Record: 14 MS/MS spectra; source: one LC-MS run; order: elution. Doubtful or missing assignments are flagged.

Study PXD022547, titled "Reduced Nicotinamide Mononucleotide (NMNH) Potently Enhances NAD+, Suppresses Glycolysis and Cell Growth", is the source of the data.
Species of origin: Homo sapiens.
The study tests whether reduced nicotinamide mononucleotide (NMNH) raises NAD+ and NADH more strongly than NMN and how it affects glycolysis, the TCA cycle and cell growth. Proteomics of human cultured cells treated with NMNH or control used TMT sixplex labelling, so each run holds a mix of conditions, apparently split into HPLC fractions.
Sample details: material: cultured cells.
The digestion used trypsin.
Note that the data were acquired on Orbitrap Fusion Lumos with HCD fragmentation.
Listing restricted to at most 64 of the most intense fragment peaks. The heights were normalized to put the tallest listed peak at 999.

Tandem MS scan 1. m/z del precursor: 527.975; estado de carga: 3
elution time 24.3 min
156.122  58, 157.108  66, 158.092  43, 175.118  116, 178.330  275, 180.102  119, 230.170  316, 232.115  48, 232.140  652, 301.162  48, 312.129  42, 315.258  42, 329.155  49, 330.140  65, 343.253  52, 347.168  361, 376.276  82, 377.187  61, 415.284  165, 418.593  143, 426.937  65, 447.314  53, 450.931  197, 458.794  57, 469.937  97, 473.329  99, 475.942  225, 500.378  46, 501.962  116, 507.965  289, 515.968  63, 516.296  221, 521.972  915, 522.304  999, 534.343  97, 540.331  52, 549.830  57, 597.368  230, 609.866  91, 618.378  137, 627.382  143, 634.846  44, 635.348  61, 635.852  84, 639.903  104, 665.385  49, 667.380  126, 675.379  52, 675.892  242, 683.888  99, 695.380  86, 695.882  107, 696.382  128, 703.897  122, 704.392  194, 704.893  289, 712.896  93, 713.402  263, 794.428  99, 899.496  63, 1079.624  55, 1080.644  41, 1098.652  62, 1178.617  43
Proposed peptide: [TMT6plex]-IK[TMT6plex]ESYRN[Deamidated]GR
Confidence: 99%
Other possibilities: nothing close
PTMs: a TMT 6/10/11-plex tag on the N-terminus, a TMT 6/10/11-plex tag on K2 and deamidation on N7
Theoretical neutral mass: 1580.9040 Da
Share of listed intensity explained: 56%
Cleavages seen: 7 of 8
Taxon: Homo sapiens
Residues whose order the peaks leave open: K2-E3
Marked peaks: parent-NH3+++ 522.304 | parent-H2O+++ 521.972 | y2+ 232.140 | y3+ 347.168 | cleaved tag 230.170 | b8++ 13C 704.893 | b7++ 675.892 | b8++ 704.392 | b3++ 415.284 | b6++ 618.378 | b8-NH3++ 13C 696.382 | b7-NH3++ 667.380 | y1+ 175.118 | b8-NH3++ 695.882 | b6-NH3++ 609.866 | y1-H2O+ 157.108 | y3-NH3+ 330.140 | y6++ 377.187 | b4++ 458.794 | b1+ 343.253 | b5++ 540.331 | y3-H2O+ 329.155 | y1-NH3+ 158.092 | a1+ 315.258

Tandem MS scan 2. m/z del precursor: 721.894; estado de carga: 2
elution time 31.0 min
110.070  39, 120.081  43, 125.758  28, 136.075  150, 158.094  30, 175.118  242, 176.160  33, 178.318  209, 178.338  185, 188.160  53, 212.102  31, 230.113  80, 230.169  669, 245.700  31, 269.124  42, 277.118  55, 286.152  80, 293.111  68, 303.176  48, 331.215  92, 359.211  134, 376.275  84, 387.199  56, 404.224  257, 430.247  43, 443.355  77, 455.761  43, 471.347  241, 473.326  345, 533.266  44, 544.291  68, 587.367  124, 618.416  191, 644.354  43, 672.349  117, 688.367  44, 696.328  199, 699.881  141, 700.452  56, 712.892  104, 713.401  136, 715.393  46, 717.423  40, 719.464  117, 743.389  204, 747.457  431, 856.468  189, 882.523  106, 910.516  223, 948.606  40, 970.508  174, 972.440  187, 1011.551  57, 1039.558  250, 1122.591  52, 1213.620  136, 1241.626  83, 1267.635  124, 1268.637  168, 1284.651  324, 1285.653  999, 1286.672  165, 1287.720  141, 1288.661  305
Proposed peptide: K[TMT6plex]IFEYETQR
Confidence: 75%
Other possibilities: [TMT6plex]-KIFEYETQR, probability 20%
Taxon: Homo sapiens
Marked peaks (best match): cleaved tag 230.169 | b4+ 747.457 | y3+ 404.224 | b6+ 1039.558 | y1+ 175.118 | b2+ 471.347 | b5+ 910.516 | y5+ 696.328 | b3+ 618.416 | y7+ 972.440 | Y immonium 136.075 | parent-H2O++ 13C 713.401 | a4+ 719.464 | a5+ 882.523 | parent-H2O++ 712.892 | y2-NH3+ 286.152 | a2+ 443.355 | y3-NH3+ 387.199 | b7-H2O+ 1122.591 | y2+ 303.176 | y4+ 533.266 | F immonium 120.081 | b5++ 455.761 | y1-NH3+ 158.094

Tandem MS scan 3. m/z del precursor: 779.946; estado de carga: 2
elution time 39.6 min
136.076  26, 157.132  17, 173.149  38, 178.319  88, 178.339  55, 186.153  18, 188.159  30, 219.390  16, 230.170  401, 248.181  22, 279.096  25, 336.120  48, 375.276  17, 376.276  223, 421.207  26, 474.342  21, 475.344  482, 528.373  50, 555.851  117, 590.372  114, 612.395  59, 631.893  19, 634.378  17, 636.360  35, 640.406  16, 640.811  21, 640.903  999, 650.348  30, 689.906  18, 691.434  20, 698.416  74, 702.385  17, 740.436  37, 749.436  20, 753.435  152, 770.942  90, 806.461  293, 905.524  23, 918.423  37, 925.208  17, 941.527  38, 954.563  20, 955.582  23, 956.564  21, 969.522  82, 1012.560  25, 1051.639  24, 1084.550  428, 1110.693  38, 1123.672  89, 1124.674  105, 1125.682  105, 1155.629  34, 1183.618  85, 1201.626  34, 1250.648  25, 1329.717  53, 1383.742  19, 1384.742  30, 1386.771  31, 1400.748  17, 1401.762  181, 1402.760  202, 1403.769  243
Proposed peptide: YDGLK[TMT6plex]YDVK[TMT6plex]
Confidence: 99%
Other possibilities: nothing close
PTMs: a TMT 6/10/11-plex tag on K5 and a TMT 6/10/11-plex tag on K9
Theoretical neutral mass: 1557.8808 Da
Share of listed intensity explained: 69%
Cleavages seen: 8 of 8
Taxon: Homo sapiens
Residues whose order the peaks leave open: none
Marked peaks: y7++ 640.903 | y2+ 475.344 | b7+ 1084.550 | cleaved tag 230.170 | b5+ 806.461 | y1+ 376.276 | y4+ 753.435 | y5++ 555.851 | y3+ 590.372 | parent-H2O++ 770.942 | b8+ 1183.618 | b6+ 969.522 | y8++ 698.416 | y6++ 612.395 | internal GLK[TMT6plex] 528.373 | b3+ 336.120 | a6+ 941.527 | y5+ 1110.693 | internal K[TMT6plex]YD 636.360 | a8+ 1155.629 | Y immonium 136.076 | b2+ 279.096 | internal GLK[TMT6plex]Y 691.434 | internal LK[TMT6plex]YD 749.436 | y7-H2O++ 631.893 | y8-NH3++ 689.906

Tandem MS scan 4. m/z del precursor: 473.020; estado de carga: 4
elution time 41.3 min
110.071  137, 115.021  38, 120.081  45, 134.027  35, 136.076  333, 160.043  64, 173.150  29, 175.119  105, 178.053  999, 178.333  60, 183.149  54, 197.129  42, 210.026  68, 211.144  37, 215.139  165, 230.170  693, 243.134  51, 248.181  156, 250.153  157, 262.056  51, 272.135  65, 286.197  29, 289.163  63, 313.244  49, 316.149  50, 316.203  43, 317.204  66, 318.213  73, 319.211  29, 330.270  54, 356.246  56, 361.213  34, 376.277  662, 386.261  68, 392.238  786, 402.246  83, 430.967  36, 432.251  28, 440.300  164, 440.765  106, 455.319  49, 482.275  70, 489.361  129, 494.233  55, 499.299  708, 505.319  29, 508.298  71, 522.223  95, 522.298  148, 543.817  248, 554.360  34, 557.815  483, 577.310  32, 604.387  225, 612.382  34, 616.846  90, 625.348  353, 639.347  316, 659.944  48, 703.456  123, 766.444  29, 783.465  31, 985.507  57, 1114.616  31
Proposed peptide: [TMT6plex]-KGRPDPYAYIPLNR
Confidence: 60%
Other possibilities: K[TMT6plex]GRPDPYAYIPLNR, probability 40%
Taxon: Homo sapiens
Marked peaks (best match): b5++ 392.238 | y4+ 499.299 | cleaved tag 230.170 | b8++ 557.815 | Y immonium 136.076 | b9++ 639.347 | y4++ 250.153 | b7++ 522.298 | b6++ 440.765 | y1+ 175.119 | y3+ 402.246 | y4-NH3+ 482.275 | y2-NH3+ 272.135 | y2+ 289.163 | a1+ 330.270 | b3-NH3+ 554.360 | y5+ 612.382 | b5+ 783.465 | b8+ 1114.616 | b5-NH3+ 766.444 | b3++ 286.197 | b6-NH3++ 432.251

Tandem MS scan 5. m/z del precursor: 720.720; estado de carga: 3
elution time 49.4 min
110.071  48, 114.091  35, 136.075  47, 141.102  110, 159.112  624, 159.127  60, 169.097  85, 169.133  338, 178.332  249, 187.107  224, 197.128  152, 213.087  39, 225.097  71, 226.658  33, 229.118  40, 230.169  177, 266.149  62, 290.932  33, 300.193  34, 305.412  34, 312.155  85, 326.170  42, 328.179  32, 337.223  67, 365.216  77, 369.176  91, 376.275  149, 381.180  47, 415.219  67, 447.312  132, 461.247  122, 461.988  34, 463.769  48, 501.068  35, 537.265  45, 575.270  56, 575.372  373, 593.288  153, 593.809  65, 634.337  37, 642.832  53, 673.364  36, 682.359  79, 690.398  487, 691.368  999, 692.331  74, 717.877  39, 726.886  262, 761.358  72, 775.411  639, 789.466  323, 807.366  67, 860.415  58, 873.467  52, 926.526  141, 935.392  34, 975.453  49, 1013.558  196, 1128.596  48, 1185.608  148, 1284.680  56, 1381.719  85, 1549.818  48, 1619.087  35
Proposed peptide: SVIDPVPAPVGDSHVDGAAK[TMT6plex]
Confidence: 99%
Other possibilities: nothing close
PTMs: a TMT 6/10/11-plex tag on K20
Theoretical neutral mass: 2159.1425 Da
Share of listed intensity explained: 79%
Cleavages seen: 15 of 19
Taxon: Homo sapiens
Residues whose order the peaks leave open: S1-V2, P5-V6, G11-D12, G17-A18
Marked peaks: y12++ 691.368 | y14++ 775.411 | a2+ 159.112 | y5+ 690.398 | y4+ 575.372 | internal PV-CO 169.133 | y6+ 789.466 | y13++ 726.886 | b2+ 187.107 | y8+ 1013.558 | cleaved tag 230.169 | internal PV 197.128 | y1+ 376.275 | y10+ 1185.608 | y7+ 926.526 | y2+ 447.312 | internal PVGD 369.176 | internal DPV 312.155 | b2-H2O+ 169.097 | y12+ 1381.719 | y12-H2O++ 682.359 | internal PVPA 365.216 | internal SH 225.097 | b4+ 415.219 | internal PAP 266.149 | y11+ 1284.680 | y16++ 873.467 | y7++ 463.769 | H immonium 110.071 | y14+ 1549.818 | internal PAPVGD 537.265 | internal IDP 326.170 | internal ID 229.118 | internal DP 213.087 | y13-H2O++ 717.877 | b3+ 300.193

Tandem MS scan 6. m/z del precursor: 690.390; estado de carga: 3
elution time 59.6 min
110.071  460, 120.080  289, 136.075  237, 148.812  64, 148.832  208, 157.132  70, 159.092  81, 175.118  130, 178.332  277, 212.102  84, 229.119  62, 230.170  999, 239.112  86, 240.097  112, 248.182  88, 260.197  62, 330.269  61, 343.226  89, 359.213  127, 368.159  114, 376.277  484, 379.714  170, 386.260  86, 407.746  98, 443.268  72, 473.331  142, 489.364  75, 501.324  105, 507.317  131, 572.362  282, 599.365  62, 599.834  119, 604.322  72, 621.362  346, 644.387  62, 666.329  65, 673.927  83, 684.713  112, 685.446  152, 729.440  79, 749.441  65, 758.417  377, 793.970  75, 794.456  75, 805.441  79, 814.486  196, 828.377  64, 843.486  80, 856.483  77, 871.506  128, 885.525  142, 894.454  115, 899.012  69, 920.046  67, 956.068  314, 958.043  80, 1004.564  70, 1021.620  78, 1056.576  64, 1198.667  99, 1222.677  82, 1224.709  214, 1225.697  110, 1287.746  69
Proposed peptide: [TMT6plex]-K[Lactyl]AALEAQNALHNMK[TMT6plex]
Confidence: 75%
Other possibilities: nothing close
Marked peaks: cleaved tag 230.170 | y1+ 376.277 | H immonium 110.071 | y4+ 758.417 | y3+ 621.362 | b3+ 572.362 | b5+ 814.486 | y4++ 379.714 | b4+ 685.446 | a2+ 473.331 | b6+ 885.525 | y2+ 507.317 | y5+ 871.506 | b9++ 599.834 | parent-NH3+++ 684.713 | b2+ 501.324 | b9+ 1198.667 | b5++ 407.746 | b4++ 343.226 | b6++ 443.268 | y7+ 1056.576

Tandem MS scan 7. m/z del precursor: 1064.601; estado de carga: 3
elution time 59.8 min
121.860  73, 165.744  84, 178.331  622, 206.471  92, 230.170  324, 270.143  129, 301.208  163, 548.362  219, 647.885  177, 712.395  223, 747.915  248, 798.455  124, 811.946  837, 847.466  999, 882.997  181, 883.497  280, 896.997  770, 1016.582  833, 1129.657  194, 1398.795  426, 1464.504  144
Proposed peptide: [TMT6plex]-AHEEQLK[TMT6plex]EAQAVPATLPELEATK[TMT6plex] via the M+1 peak
Confidence: 90%
Other possibilities: nothing close
PTMs: a TMT 6/10/11-plex tag on the N-terminus, a TMT 6/10/11-plex tag on K7 and a TMT 6/10/11-plex tag on K23
Theoretical neutral mass: 3189.7854 Da
Share of listed intensity explained: 78%
Cleavages seen: 10 of 22
Taxon: Homo sapiens
Residues whose order the peaks leave open: H2-K7, P13-T15, P17-E20, A21-K23
Marked peaks: b11++ 847.466 | b10++ 811.946 | y7+ 1016.582 | b12++ 896.997 | y11+ 1398.795 | cleaved tag 230.170 | b9++ 747.915 | b8++ 712.395 | y3+ 548.362 | y8+ 1129.657 | b7++ 647.885 | b1+ 301.208 | internal PAT 270.143

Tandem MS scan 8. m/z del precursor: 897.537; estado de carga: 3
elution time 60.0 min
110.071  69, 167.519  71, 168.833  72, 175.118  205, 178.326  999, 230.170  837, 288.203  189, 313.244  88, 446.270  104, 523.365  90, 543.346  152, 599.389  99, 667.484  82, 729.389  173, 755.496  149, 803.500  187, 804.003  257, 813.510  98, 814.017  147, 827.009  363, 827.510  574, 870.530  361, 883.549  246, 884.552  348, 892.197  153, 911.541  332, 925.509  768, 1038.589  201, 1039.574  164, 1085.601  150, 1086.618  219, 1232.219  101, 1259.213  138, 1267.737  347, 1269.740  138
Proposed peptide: GQK[TMT6plex]VLDSGAPIK[TMT6plex]IPVGPETLGR
Confidence: 90%
Other possibilities: nothing close
PTMs: a TMT 6/10/11-plex tag on K3 and a TMT 6/10/11-plex tag on K12
Theoretical neutral mass: 2689.5896 Da
Share of listed intensity explained: 54%
Cleavages seen: 9 of 21
Taxon: Homo sapiens
Residues whose order the peaks leave open: G1-K3, V4-L5, S7-A9, P10-K12, P14-V15, G16-E18, T19-G21
Marked peaks: cleaved tag 230.170 | y9+ 925.509 | b12++ 13C 827.510 | b12++ 827.009 | b6+ 870.530 | y13++ 13C 804.003 | b13++ 883.549 | y1+ 175.118 | y10+ 1038.589 | y13++ 803.500 | y7+ 729.389 | b3+ 543.346 | b9+ 1085.601 | b5+ 755.496 | y4+ 446.270

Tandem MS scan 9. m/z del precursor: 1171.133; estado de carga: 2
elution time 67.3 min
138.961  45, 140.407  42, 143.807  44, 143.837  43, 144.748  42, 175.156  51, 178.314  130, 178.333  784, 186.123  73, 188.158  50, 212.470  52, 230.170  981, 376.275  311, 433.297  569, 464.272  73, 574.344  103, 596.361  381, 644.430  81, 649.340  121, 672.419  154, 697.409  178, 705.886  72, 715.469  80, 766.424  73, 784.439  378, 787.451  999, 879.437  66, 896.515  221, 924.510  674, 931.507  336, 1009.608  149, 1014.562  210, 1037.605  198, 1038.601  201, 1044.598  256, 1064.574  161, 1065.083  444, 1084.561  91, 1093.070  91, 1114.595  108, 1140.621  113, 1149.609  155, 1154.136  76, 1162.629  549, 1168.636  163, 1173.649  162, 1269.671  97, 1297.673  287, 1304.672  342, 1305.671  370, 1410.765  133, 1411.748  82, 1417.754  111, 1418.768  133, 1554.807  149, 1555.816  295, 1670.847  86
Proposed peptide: NVTK[TMT6plex]DHIMEIFSTYGK[TMT6plex]
Confidence: 99%
Other possibilities: nothing close
PTMs: a TMT 6/10/11-plex tag on K4 and a TMT 6/10/11-plex tag on K16
Theoretical neutral mass: 2340.2553 Da
Share of listed intensity explained: 71%
Cleavages seen: 13 of 15
Taxon: Homo sapiens
Residues whose order the peaks leave open: N1-V2, T3-K4
Marked peaks: b5+ 787.451 | cleaved tag 230.170 | b6+ 924.510 | y2+ 433.297 | parent-NH3++ 1162.629 | y3+ 596.361 | y5+ 784.439 | y9+ 13C 1305.671 | y9+ 1304.672 | y6+ 931.507 | y1+ 376.275 | b9+ 1297.673 | y7+ 1044.598 | a6+ 896.515 | b7+ 13C 1038.601 | b7+ 1037.605 | y4+ 697.409 | b8+ 1168.636 | y8+ 1173.649 | y14++ 1064.574 | b4+ 672.419 | y11+ 1554.807 | b10+ 1410.765 | y10+ 13C 1418.768 | b9++ 649.340 | y10+ 1417.754 | a4+ 644.430 | y5-H2O+ 766.424 | a2+ 186.123 | b10++ 705.886

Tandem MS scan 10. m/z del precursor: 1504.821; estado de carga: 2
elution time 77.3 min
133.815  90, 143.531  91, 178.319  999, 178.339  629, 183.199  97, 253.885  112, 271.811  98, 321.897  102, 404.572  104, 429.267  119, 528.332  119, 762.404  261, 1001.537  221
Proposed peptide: [TMT6plex]-AQVPGSSPGLLSLSLNQQPAAPEC[Carbamidomethyl]K[TMT6plex] via the M+1 peak
Confidence: 60%
Other possibilities: nothing close
Marked peaks: y4+ 762.404 | y7+ 1001.537 | b3+ 528.332 | b2+ 429.267

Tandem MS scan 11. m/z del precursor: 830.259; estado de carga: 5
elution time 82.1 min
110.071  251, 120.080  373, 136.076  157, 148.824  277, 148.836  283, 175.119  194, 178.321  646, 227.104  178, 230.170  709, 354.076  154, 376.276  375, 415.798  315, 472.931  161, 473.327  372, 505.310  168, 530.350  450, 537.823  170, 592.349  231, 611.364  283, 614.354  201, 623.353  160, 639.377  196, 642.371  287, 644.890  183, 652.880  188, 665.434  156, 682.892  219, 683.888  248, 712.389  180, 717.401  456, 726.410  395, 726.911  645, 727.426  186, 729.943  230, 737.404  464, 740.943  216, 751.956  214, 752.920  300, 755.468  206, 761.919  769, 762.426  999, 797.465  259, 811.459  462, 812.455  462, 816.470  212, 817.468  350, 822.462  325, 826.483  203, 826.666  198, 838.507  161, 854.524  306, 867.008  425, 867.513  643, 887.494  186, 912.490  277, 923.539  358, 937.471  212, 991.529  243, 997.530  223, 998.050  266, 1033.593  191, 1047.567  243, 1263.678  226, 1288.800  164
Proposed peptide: [TMT6plex]-K[TMT6plex]APGFGGFGSSAVSGGSTAAM[Oxidation]ITETIIETDK[TMT6plex]PK[TMT6plex] via the M+2 peak
Confidence: 90%
Other possibilities: nothing close
PTMs: a TMT 6/10/11-plex tag on the N-terminus, a TMT 6/10/11-plex tag on K1, oxidation on M21, a TMT 6/10/11-plex tag on K31 and a TMT 6/10/11-plex tag on K33
Theoretical neutral mass: 4144.2537 Da
Share of listed intensity explained: 46%
Cleavages seen: 13 of 32
Taxon: Homo sapiens
Residues whose order the peaks leave open: K1-G9, S14-M21, T25-I26, I27-D30
Marked peaks: b12++ 13C 762.426 | b12++ 761.919 | cleaved tag 230.170 | b11++ 13C 726.911 | y11++ 13C 867.513 | b13++ 811.459 | b11-H2O++ 717.401 | y11++ 867.008 | b11++ 726.410 | y1+ 376.276 | F immonium 120.080 | y2+ 473.327 | y12++ 923.539 | y3++ 415.798 | b12-H2O++ 752.920 | b18-NH3++ 997.530 | b10++ 682.892 | y9++ 751.956 | y10++ 816.470 | b9++ 639.377 | y7++ 644.890 | y7+ 1288.800

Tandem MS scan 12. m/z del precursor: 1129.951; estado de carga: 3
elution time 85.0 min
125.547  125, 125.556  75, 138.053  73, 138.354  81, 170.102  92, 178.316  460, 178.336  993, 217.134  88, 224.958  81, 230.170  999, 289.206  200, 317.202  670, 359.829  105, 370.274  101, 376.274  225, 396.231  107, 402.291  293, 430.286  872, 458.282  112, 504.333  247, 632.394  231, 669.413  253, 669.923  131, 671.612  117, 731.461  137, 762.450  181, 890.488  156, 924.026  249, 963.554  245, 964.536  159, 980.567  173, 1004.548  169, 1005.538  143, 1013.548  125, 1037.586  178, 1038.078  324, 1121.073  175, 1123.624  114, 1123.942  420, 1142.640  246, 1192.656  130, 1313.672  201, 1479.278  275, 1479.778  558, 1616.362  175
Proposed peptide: [TMT6plex]-SLPFSENVSAVQK[TMT6plex]LDFSDTMVQQK[TMT6plex] via the M+2 peak
Confidence: 80%
Other possibilities: [TMT6plex]-SLPFSEN[Deamidated]VSAVQK[TMT6plex]LDFSDTMVQQK[TMT6plex] via the M+1 peak, probability 10%
Taxon: Homo sapiens
Marked peaks (best match): cleaved tag 230.170 | b2+ 430.286 | b1+ 317.202 | a2+ 402.291 | y2+ 504.333 | y6+ 963.554 | y3+ 632.394 | y1+ 376.274 | a1+ 289.206 | b15++ 1037.586 | y13-H2O++ 1004.548 | b6+ 890.488 | y4+ 731.461 | y13++ 1013.548 | parent-NH3+++ 1123.624

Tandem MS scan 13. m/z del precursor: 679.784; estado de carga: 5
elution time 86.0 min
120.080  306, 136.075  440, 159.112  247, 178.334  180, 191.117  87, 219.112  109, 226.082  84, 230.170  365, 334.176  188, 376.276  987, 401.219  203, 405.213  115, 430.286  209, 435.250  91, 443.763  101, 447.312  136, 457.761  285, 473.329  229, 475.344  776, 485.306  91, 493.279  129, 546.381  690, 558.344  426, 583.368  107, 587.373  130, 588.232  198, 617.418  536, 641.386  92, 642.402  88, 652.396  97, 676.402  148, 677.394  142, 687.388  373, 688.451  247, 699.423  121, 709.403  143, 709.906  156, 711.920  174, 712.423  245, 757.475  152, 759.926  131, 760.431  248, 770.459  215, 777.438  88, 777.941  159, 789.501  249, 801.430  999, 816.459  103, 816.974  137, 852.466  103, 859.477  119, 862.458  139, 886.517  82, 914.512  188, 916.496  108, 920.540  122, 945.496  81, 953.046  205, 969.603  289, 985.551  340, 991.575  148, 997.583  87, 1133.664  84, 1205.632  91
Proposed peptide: [TMT6plex]-SLQENIAYGLTQK[TMT6plex]PTMEEITAAAVK[TMT6plex] via the M+1 peak
Confidence: 99%
Other possibilities: nothing close
PTMs: a TMT 6/10/11-plex tag on the N-terminus, a TMT 6/10/11-plex tag on K13 and a TMT 6/10/11-plex tag on K25
Theoretical neutral mass: 3392.8834 Da
Share of listed intensity explained: 55%
Cleavages seen: 14 of 24
Taxon: Homo sapiens
Residues whose order the peaks leave open: S1-L2, Y8-G9, L10-K13, P14-I19
Marked peaks: b5+ 801.430 | y1+ 376.276 | y2+ 475.344 | y3+ 546.381 | y4+ 617.418 | Y immonium 136.075 | b3+ 558.344 | b4+ 687.388 | cleaved tag 230.170 | b7+ 985.551 | y6+ 789.501 | y5+ 688.451 | b2+ 430.286 | b13++ 953.046 | internal PTMEE 588.232 | b6+ 914.512 | internal YGL 334.176 | internal TQK[TMT6plex] 587.373 | internal IAYG 405.213 | b9+ 1205.632 | a6+ 886.517

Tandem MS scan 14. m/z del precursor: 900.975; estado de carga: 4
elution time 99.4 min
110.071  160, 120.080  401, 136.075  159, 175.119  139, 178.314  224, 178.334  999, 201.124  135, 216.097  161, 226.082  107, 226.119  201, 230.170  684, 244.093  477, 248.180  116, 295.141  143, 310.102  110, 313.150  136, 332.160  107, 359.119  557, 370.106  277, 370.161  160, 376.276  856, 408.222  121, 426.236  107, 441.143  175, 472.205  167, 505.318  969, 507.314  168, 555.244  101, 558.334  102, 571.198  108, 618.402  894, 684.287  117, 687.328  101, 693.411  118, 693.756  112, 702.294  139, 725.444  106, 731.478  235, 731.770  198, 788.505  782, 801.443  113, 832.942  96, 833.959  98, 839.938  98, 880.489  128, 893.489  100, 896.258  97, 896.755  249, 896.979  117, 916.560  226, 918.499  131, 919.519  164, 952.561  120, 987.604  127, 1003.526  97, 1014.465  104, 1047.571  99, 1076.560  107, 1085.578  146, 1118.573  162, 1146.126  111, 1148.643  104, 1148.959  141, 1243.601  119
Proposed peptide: NEDITEPQSILAAAEK[TMT6plex]AGMSAEQAQGLLEK[TMT6plex]
Confidence: 90%
Other possibilities: nothing close
PTMs: a TMT 6/10/11-plex tag on K16 and a TMT 6/10/11-plex tag on K30
Theoretical neutral mass: 3599.8758 Da
Share of listed intensity explained: 51%
Cleavages seen: 11 of 29
Taxon: Homo sapiens
Residues whose order the peaks leave open: N1-E2, T5-E6, P7-E22, G26-L27
Marked peaks: y2+ 505.318 | y3+ 618.402 | y1+ 376.276 | y5+ 788.505 | cleaved tag 230.170 | b3+ 359.119 | b2+ 244.093 | y6+ 916.560 | internal PQ 226.119 | b4+ 472.205 | a2+ 216.097 | internal PQS-H2O 295.141 | b6+ 702.294 | internal PQS 313.150 | internal SI 201.124 | y7+ 987.604 | b6-H2O+ 684.287 | b2-H2O+ 226.082 | internal PQSI 426.236 | y8++ 558.334 | b5-H2O+ 555.244